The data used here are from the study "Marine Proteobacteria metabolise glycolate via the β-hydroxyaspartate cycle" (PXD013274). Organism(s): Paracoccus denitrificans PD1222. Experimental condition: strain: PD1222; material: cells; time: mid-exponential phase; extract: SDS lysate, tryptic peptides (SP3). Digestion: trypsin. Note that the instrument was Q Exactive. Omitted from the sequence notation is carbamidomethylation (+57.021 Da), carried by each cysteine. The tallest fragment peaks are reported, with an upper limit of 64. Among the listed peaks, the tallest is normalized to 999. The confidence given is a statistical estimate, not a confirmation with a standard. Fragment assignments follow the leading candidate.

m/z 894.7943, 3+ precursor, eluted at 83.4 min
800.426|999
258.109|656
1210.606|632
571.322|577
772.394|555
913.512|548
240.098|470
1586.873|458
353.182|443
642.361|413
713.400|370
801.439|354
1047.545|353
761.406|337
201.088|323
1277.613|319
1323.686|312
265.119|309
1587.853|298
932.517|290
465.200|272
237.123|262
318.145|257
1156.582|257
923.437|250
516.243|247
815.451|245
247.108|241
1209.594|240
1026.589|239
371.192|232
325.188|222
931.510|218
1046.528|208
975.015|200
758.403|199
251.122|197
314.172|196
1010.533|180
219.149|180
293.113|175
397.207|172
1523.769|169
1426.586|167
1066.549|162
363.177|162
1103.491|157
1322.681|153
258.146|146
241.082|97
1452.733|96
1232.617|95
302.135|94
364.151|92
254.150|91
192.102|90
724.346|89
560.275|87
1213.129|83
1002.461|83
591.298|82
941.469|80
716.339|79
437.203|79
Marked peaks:
* 800.43 = y8
* 258.11 = b2
* 571.32 = y5
* 913.51 = y9
* 240.10 = b2-H2O
* 1586.87 = y15
* 353.18 = b3-H2O
* 642.36 = y6
* 713.40 = y7
* 201.09 = internal-EA
* 1156.58 = y21++
* 516.24 = b4-H2O
* 1026.59 = y10
* 371.19 = b3
* 975.02 = y18++
* 1010.53 = y19++
* 293.11 = internal-YE
* 397.21 = internal-PEIG
* 1066.55 = y20-NH3++
* 363.18 = internal-PQH
* 241.08 = b2-NH3
* 364.15 = internal-YEA
* 724.35 = internal-PQHPYT
* 1213.13 = y22++
First choice: EQIYEAPQHPYTQALLSAAPEIGR
Confidence: fairly high
Other possibilities: none found
Mods: none | Molecular formula: C120H184N32O38 | Theoretical neutral mass: 2681.3449 Da | Error: +6.0 ppm | Intensity explained: 47% | Cleavages seen: 11 of 23 | Protein match: Oligopeptide/dipeptide ABC transporter, ATPase subunit (Pden_0235, A1AYK5) | Protein positions: 242-265 | Order taken from the database: E1-Q2, Y4-E5, P7-H9, P10-A14, P20-R24
Probable second peptide in the scan: YTAELYDGIGLTEDVK, 2+, precursor 893.95. Ions: b2 265.12, b4 465.20, y5 591.30, y7 761.41, y9 931.51, y11 1209.59, y12 1322.68